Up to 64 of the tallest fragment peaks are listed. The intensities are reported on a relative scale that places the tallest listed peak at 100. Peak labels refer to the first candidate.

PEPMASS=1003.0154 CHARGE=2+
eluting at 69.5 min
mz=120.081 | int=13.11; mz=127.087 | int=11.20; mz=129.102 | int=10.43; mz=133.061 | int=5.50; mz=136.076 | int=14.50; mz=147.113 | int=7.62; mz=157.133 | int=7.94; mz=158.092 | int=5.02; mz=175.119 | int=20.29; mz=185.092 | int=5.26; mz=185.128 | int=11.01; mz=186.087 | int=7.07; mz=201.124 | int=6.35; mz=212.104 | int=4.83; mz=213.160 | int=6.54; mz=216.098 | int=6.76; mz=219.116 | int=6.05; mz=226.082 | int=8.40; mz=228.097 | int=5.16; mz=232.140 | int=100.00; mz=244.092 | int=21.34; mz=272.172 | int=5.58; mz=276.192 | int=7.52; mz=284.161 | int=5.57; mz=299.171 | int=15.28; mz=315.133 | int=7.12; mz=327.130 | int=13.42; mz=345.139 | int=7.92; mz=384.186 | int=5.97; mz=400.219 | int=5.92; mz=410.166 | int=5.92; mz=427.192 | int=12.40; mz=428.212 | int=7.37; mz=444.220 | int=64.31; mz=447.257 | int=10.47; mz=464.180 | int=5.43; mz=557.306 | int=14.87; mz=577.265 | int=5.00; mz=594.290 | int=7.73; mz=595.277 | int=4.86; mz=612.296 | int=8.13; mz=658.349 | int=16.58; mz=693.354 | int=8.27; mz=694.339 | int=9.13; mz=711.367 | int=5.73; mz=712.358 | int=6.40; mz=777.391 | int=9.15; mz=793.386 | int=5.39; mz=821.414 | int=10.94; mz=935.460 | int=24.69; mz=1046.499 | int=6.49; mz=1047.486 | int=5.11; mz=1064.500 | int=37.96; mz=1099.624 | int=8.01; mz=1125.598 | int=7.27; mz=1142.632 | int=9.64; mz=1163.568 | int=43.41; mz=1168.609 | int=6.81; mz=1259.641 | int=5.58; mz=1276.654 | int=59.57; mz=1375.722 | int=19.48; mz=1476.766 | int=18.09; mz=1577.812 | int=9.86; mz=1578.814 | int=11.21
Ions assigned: 175.119: y1; 232.140: y2; 444.220: y4; 557.306: y5; 658.349: y6; 821.414: y7; 935.460: y8; 1064.500: y9; 1163.568: y10; 1276.654: y11; 1375.722: y12; 1476.766: y13; 1577.812: y14; 185.128: b2; 299.171: b3; 428.212: b4; 158.092: y1-NH3; 427.192: y4-NH3; 1046.499: y9-H2O; 612.296: b6-H2O; 711.367: b7-H2O; 157.133: a2; 400.219: a4; 186.087: int. AN; 201.124: int. TV; 213.160: int. VL; 216.098: int. NE-CO; 226.082: int. NE-H2O; 244.092: int. NE; 327.130: int. NET-H2O; 345.139: int. NET; 136.076: immonium Y; 1578.814: y14 13C
Best hit: LANETTVLVENYTLPDGR
Confidence: near certain
Formula: C87H141N23O31 | Calculated mass: 2004.0164 Da | Precursor mass error: -0.1 ppm | Intensity explained: 74% | Precursor neutral mass: 2004.016 Da | Order not shown by the fragments: L1-A2, P15-D16

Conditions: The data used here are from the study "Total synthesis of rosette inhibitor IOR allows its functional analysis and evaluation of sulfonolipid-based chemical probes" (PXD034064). Cleaved with trypsin.